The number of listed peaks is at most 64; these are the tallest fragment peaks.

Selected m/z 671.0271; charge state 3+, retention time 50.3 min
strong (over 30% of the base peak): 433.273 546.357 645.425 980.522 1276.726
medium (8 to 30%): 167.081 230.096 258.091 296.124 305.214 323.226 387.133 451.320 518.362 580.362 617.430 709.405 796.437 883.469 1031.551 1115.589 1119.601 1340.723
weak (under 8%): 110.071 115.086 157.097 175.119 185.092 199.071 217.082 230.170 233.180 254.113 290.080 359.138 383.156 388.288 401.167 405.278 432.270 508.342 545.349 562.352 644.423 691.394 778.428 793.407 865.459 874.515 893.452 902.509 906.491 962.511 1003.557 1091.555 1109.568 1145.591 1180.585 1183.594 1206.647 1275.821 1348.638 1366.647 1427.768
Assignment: (tmtpro)-QIVPC(cam)EPSSEEK(tmtpro)
P(correct): 99%
Other contenders: none close
PTMs: a TMTpro tag on the N-terminus, carbamidomethylation on C5 and a TMTpro tag on K12
Formula: C74[13C]14H145N17[15N]4O29S
Bond coverage: 10 of 11
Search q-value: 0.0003
Measured neutral mass: 2010.059 Da
Peak labels: 157.097 (internal PS-CO), 167.081 (internal PS-H2O), 185.092 (internal PS), 199.071 (internal SE-H2O), 217.082 (internal SE), 230.096 (internal PC(cam)-CO), 258.091 (internal PC(cam)), 290.080 (internal C(cam)E), 305.214 (whole tag), 387.133 (internal PC(cam)E), 401.167 (internal EPSS), 405.278 (a1), 433.273 (b1), 451.320 (y1), 518.362 (a2), 546.357 (b2), 562.352 (y2-H2O), 580.362 (y2), 617.430 (a3), 645.425 (b3), 691.394 (y3-H2O), 709.405 (y3), 778.428 (y4-H2O), 796.437 (y4), 865.459 (y5-H2O), 874.515 (a5), 883.469 (y5), 902.509 (b5), 962.511 (y6-H2O), 980.522 (y6), 1003.557 (a6), 1031.551 (b6), 1091.555 (y7-H2O), 1109.568 (y7), 1348.638 (y9-H2O), 1366.647 (y9)

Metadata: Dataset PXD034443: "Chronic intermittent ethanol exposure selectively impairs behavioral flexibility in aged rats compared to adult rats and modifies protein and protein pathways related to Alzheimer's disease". This sample is of Rattus norvegicus origin. Recorded for this sample: material: hippocampus; time: aged (70 weeks old at start); tmt mix: ethanol gavage and water gavage rats; fraction: 20. Proteolysis: trypsin. MS used: Q Exactive HF.